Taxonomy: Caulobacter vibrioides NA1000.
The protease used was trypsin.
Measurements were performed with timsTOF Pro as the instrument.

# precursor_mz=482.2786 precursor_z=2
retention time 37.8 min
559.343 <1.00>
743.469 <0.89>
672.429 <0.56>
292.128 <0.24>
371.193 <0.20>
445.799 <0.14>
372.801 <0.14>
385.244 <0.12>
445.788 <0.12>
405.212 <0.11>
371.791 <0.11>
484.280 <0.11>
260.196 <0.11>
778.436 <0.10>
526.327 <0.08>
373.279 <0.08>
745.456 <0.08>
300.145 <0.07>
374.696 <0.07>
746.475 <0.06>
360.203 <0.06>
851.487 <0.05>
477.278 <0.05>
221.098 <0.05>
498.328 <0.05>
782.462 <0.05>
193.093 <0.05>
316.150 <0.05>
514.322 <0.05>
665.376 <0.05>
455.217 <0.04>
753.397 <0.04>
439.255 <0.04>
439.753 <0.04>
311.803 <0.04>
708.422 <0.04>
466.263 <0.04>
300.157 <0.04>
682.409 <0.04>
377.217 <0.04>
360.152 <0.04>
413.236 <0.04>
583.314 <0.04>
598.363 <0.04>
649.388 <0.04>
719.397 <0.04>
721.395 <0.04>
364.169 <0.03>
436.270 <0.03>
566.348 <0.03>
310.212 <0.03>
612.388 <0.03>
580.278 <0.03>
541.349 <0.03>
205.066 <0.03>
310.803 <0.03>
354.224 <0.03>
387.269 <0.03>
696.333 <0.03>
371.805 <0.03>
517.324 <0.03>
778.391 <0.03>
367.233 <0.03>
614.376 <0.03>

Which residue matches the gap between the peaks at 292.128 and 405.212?
A residue mass of 113.084, that of leucine or isoleucine (L/I), matches the observed gap of 113.084.

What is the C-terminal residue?
Lysine, K.

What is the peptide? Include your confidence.
- GYAIGEILK | 0.99

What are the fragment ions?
[(260.196, "y2"), (292.128, "b3"), (300.157, "IGE internal"), (371.193, "AIGE internal"), (373.279, "y3"), (377.217, "a4"), (405.212, "b4"), (413.236, "IGEI internal"), (559.343, "y5"), (672.429, "y6"), (743.469, "y7")]

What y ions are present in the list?
y2, y3, y5, y6 and y7.

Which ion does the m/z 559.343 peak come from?
That peak, m/z 559.343, is y5: the last 5 residues (GEILK), charge 1+.

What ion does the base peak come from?
Peak at m/z 559.343, assigned y5: the last 5 residues (GEILK), charge 1+.